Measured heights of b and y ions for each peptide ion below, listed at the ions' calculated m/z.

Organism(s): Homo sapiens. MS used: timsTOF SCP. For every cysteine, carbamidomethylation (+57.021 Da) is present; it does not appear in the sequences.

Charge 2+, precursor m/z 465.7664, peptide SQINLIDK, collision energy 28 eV
843.493 : 5239 = y7
715.435 : 8154 = y6
602.351 : 3809 = y5
556.309 : 4761 = b5
488.308 : 10000 = y4
443.225 : 5654 = b4
375.224 : 6548 = y3
329.182 : 7383 = b3
262.140 : 8037 = y2

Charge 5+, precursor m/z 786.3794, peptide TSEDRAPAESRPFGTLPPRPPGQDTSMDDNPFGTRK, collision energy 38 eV
1049.501 : 3137 = y9
858.421 : 8496 = b16^2
819.447 : 2354 = y7
806.357 : 6470 = y14^2
801.879 : 5425 = b15^2
751.355 : 3005 = b14^2
722.844 : 6143 = b13^2
705.404 : 2354 = y6
608.352 : 6079 = y5
525.254 : 2418 = y9^2
461.283 : 5098 = y4
410.227 : 7188 = y7^2
404.262 : 2157 = y3
353.206 : 10000 = y6^2

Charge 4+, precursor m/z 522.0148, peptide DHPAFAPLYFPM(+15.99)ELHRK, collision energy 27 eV
926.488 : 2654 = y7
849.425 : 3459 = b8
723.882 : 5166 = y11^2
682.399 : 3127 = y5
639.289 : 5781 = b6
618.813 : 5972 = y9^2
568.251 : 1991 = b5
537.282 : 6445 = y8^2
463.747 : 6064 = y7^2
440.273 : 5356 = y3
421.183 : 1801 = b4
415.221 : 10000 = y6^2
303.214 : 3413 = y2
253.093 : 4028 = b2

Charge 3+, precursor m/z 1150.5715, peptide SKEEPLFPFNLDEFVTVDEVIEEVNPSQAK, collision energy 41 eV
1552.753 : 10000 = b27^2
1403.689 : 4868 = b24^2
1289.634 : 4539 = b22^2
1168.570 : 3816 = b20^2
1114.574 : 3552 = y10
1054.515 : 1514 = b18^2
1001.490 : 6909 = y9
997.001 : 4934 = b17^2
947.467 : 5923 = b16^2
896.943 : 4670 = b15^2
872.447 : 4343 = y8
831.425 : 1316 = b7
829.418 : 6055 = y15^2
778.894 : 6514 = y14^2
743.405 : 5396 = y7
729.360 : 7896 = y13^2
709.354 : 6055 = b12^2
644.336 : 4802 = y6
607.325 : 7695 = y11^2
530.293 : 6709 = y5
474.219 : 3618 = b4
433.241 : 4407 = y4
346.208 : 5396 = y3
218.150 : 3750 = y2

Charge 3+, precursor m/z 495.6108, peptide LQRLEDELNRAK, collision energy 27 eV
974.490 : 1081 = y8
884.447 : 2252 = b7
845.448 : 3108 = y7
755.405 : 3379 = b6
730.421 : 7930 = y6
686.371 : 10000 = y11^2
640.378 : 2028 = b5
634.341 : 3784 = b10^2
622.341 : 5674 = y10^2
601.378 : 3469 = y5
511.335 : 4685 = b4
488.294 : 4775 = y4
423.227 : 4910 = y7^2
398.251 : 2207 = b3
374.251 : 1171 = y3
365.714 : 5181 = y6^2
301.193 : 6396 = y5^2

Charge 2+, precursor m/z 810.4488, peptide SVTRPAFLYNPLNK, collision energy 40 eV
1359.742 : 4460 = b12
1149.605 : 3691 = b10
1035.562 : 6616 = b9
872.499 : 6616 = b8
861.483 : 3384 = y7
759.415 : 5464 = b7
748.399 : 6309 = y6
585.336 : 6079 = y5
471.293 : 9155 = y4
444.257 : 3230 = b4
261.156 : 10000 = y2

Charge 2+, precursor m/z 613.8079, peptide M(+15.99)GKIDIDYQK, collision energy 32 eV
894.457 : 4871 = y7
789.381 : 3076 = b7
781.373 : 1965 = y6
674.354 : 9570 = b6
666.346 : 1880 = y5
553.262 : 3589 = y4
446.243 : 10000 = b4

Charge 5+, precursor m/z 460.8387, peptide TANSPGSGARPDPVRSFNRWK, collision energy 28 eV
1189.659 : 1731 = y9
837.437 : 1680 = y6
750.405 : 2377 = y5
701.373 : 3772 = y11^2
595.333 : 10000 = y9^2
546.807 : 1964 = y8^2
497.272 : 3257 = y7^2

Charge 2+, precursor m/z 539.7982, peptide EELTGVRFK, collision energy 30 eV
820.504 : 7520 = y7
707.420 : 9678 = y6
606.372 : 4800 = y5
549.351 : 3840 = y4
450.282 : 10000 = y3
372.177 : 7681 = b3
294.181 : 4241 = y2
259.092 : 5122 = b2

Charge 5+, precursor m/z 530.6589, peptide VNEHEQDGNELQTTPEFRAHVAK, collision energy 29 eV
1152.455 : 2148 = b10
1054.579 : 2742 = y9
957.526 : 4075 = y8
737.321 : 8369 = b6
692.870 : 667 = y12^2
628.841 : 5483 = y11^2
578.317 : 7036 = y10^2
576.731 : 9482 = b10^2
527.793 : 7705 = y9^2
512.210 : 8887 = b9^2
454.277 : 8442 = y4
414.746 : 10000 = y7^2
317.218 : 8076 = y3
218.150 : 4370 = y2

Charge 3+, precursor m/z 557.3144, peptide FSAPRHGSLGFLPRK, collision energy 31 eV
840.411 : 2544 = b8
761.934 : 10000 = y14^2
718.418 : 9375 = y13^2
717.441 : 2903 = y6
682.899 : 3840 = y12^2
635.838 : 4331 = b12^2
513.351 : 2678 = y4
400.267 : 4419 = y3
377.193 : 4153 = b7^2

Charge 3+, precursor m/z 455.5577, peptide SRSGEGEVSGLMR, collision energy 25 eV
946.422 : 1428 = b10
848.429 : 2173 = y8
802.369 : 6104 = b8
703.301 : 10000 = b7
662.365 : 2202 = y6
574.258 : 2947 = b6
563.297 : 4316 = y5
517.237 : 1370 = b5
489.240 : 2678 = y9^2
476.265 : 3958 = y4
419.243 : 2976 = y3
388.194 : 1786 = b4
352.154 : 3809 = b7^2
306.159 : 744 = y2

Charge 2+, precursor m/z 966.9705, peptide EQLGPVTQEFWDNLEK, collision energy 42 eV
1505.727 : 2815 = y12
1309.606 : 3853 = y10
1208.558 : 7261 = y9
1080.500 : 4148 = y8
982.484 : 1777 = b9
951.457 : 1777 = y7
853.441 : 7261 = b8
804.389 : 5850 = y6
725.383 : 4370 = b7
624.335 : 9331 = b6
618.309 : 6294 = y5
503.282 : 6890 = y4
428.214 : 10000 = b4
371.193 : 2815 = b3
276.155 : 5703 = y2
258.108 : 8296 = b2